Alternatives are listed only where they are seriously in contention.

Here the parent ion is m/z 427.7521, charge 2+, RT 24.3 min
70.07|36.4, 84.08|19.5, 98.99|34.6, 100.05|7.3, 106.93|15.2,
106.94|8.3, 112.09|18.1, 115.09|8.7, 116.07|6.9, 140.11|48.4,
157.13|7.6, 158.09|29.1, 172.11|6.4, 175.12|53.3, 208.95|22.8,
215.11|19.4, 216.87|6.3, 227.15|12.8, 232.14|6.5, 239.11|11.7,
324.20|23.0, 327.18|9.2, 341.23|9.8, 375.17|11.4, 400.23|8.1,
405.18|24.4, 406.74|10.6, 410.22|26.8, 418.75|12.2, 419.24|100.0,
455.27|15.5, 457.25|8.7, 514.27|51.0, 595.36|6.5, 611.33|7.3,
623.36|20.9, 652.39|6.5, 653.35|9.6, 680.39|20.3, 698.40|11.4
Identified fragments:
y1 175.12
y2 232.14
y4 400.23
y5 457.25
y6 514.27
b2 341.23
b4 455.27
b6 623.36
b7 680.39
y1-NH3 158.09
y2-NH3 215.11
y7-NH3 653.35
y7-NH3 2+ 327.18
b2-NH3 324.20
a1 157.13
a7 652.39
precursor-H2O 2+ 418.75
precursor-NH3 2+ 419.24
imm(P) 70.07
imm(R-NH3) 112.09
Rank 1: K(prop)RGGPAGR - likely, 80%; alternatively (prop)-KRGGPAGR - long shot, 10%
From protein: Protein RCC2 (RCC2, Q9P258)

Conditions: This one is from Homo sapiens. Sample details: strain: U2OS; material: cells (histone gel bands from total extract). enzyme=trypsin. Note that the data were acquired on Q Exactive HF with HCD fragmentation.